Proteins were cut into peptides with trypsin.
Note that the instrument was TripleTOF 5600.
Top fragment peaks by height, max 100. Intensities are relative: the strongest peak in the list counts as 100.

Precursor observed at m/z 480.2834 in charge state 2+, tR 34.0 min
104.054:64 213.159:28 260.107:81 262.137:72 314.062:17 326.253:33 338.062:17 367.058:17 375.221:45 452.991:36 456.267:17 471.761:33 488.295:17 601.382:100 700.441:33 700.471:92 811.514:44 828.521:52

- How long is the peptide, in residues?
  8 residues.

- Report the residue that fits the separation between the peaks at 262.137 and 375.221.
  The match is leucine or isoleucine (L/I): gap 113.084, residue mass 113.084.

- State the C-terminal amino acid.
  K = lysine.

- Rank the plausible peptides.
  MQVILLDK 98%

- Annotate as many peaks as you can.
  104.054 imm M, 213.159 internal-VI, 260.107 b2, 262.137 y2, 375.221 y3, 471.761 parent-NH3^2, 601.382 y5, 700.471 y6, 828.521 y7

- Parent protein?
  Large ribosomal subunit protein bL9 (rplI, P0A7R3, Escherichia coli), residues 1 to 8.

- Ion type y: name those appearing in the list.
  y2, y3, y5, y6 and y7.

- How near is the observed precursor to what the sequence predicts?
  From the calculated m/z, 480.2833, an error of +0.1 ppm follows.